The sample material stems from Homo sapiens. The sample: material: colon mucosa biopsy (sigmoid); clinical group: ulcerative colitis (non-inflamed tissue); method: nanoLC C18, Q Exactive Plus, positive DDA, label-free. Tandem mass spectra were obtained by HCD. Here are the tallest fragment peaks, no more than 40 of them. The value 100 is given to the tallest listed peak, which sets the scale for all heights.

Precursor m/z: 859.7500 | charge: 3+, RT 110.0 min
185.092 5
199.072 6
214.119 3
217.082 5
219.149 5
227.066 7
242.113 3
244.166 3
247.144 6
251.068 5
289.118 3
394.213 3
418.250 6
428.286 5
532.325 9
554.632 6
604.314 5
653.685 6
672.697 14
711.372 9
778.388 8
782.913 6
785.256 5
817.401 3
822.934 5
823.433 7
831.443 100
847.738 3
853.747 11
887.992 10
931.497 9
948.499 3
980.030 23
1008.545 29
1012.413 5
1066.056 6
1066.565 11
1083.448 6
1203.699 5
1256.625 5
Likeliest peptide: EDSDDGPSLPTKQNEEFRPFIR [fairly high, 90%]
Molecular formula: C111H169N31O40 | Precursor mass error: +5.4 ppm | From protein: Protein RER1 (RER1, O15258)
Assigned peaks:
185.092 5 (internal PS)
199.072 6 (?)
214.119 3 (?)
217.082 5 (a_2)
219.149 5 (?)
227.066 7 (b_2-H2O)
242.113 3 (internal GPS)
244.166 3 (?)
247.144 6 (?)
251.068 5 (?)
289.118 3 (?)
394.213 3 (?)
418.250 6 (y_6 2+)
428.286 5 (?)
532.325 9 (y_4)
554.632 6 (?)
604.314 5 (y_9 2+)
653.685 6 (?)
672.697 14 (?)
711.372 9 (?)
778.388 8 (y_20 3+)
782.913 6 (y_12 2+)
785.256 5 (b_8-H2O)
817.401 3 (?)
822.934 5 (y_13-NH3 2+)
823.433 7 (y_13-NH3 2+ iso1)
831.443 100 (y_13 2+)
847.738 3 (?)
853.747 11 (prec-H2O 3+)
887.992 10 (y_14 2+)
931.497 9 (y_15 2+)
948.499 3 (?)
980.030 23 (y_16 2+)
1008.545 29 (y_17 2+)
1012.413 5 (?)
1066.056 6 (y_18 2+)
1066.565 11 (y_18 2+ iso1)
1083.448 6 (?)
1203.699 5 (?)
1256.625 5 (?)